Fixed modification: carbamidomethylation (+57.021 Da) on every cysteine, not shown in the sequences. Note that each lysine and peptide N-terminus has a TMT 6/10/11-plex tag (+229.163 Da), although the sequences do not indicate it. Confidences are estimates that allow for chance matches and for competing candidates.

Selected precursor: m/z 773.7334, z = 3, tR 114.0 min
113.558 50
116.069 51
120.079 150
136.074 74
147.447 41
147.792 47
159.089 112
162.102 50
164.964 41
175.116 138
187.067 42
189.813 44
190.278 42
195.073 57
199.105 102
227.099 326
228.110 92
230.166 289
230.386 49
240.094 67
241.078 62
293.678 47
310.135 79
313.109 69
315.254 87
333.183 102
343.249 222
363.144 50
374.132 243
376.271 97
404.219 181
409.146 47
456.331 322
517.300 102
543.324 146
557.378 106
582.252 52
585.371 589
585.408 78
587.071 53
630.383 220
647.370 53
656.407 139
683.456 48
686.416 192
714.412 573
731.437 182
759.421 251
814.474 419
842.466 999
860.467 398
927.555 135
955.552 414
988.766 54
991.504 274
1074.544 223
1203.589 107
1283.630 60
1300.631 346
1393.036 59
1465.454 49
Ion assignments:
y1	175.116
internal-PE-CO	199.105
internal-PE	227.099
cleaved tag	230.166
a1	315.254
y3	333.183
b1	343.249
internal-PEM[+15.9949]	374.132
y4	404.219
b2	456.331
y5	517.300
a3	557.378
b3	585.371
y6	630.383
a4	686.416
b4	714.412
y7	759.421
a5	814.474
b5	842.466
y8	860.467
a6	927.555
b6	955.552
y9	991.504
y10-CH4SO	1074.544
y11-CH4SO	1203.589
y12-CH4SO	1300.631
Proposed peptide: LLEEQLPEM[+15.9949]MTELLASAR, probable
PTMs: oxidation on M9; Formula: C97[13C]4H172N23[15N]O33S2; Calculated mass: 2318.2065 Da; Matched intensity: 75%; Bonds covered: 14 of 17; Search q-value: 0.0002; Protein's organism: Mus musculus; Neutral mass: 2318.178 Da

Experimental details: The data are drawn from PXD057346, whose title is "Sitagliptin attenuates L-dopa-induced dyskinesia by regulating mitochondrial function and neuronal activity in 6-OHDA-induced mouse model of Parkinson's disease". Sample source (organism): Mus musculus. The study tests whether sitagliptin, an antidiabetic drug, reduces L-dopa-induced dyskinesia in a mouse model of Parkinson's disease made by unilateral 6-OHDA lesion. Lesioned mice received L-dopa with vehicle or with sitagliptin for 11 days, and striatal proteomes were compared by TMT 11-plex labelling with high-pH fractionation. Experimental condition: run type: fraction series; material: striatum; mixed conditions: vehicle + L-dopa and sitagliptin + L-dopa; fraction: fraction 07. The digest was prepared with trypsin. Data were collected with HCD fragmentation on Orbitrap Exploris 240.